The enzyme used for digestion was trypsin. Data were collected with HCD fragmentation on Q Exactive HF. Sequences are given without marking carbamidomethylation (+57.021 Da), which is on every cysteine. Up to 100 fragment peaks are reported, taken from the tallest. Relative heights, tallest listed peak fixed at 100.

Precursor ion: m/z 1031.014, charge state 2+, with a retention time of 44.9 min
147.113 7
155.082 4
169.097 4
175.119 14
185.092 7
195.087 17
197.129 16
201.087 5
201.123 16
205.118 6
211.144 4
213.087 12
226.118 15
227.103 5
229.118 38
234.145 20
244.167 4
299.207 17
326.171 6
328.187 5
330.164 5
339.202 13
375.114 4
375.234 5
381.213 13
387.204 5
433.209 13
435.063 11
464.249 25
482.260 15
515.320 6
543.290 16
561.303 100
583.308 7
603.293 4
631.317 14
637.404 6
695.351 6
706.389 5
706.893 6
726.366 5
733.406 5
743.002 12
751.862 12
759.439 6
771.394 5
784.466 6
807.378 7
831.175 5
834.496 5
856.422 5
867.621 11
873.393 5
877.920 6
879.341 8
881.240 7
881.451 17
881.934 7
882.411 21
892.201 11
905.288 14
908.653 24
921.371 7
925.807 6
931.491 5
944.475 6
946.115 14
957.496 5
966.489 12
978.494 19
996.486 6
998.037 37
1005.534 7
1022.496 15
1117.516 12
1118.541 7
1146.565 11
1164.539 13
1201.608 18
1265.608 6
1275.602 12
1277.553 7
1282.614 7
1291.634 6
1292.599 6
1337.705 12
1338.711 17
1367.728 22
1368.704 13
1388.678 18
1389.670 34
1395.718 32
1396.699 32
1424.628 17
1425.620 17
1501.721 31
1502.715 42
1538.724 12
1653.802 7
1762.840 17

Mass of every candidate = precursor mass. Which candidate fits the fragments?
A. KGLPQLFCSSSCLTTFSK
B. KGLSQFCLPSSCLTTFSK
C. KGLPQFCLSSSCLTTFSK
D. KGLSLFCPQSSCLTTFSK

Answer: A

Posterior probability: 99%
Ions assigned:
* 147.113 = y1
* 169.097 = b2-NH3
* 234.145 = y2
* 299.207 = b3
* 381.213 = y3
* 464.249 = y4-H2O
* 482.260 = y4
* 583.308 = y5
* 603.293 = b11 2+
* 637.404 = b6
* 784.466 = b7
* 856.422 = y7
* 873.393 = y15-NH3 2+
* 1022.496 = precursor-NH3 2+
* 1117.516 = y10
* 1277.553 = y11
* 1424.628 = y12
* 1425.620 = y12 isotope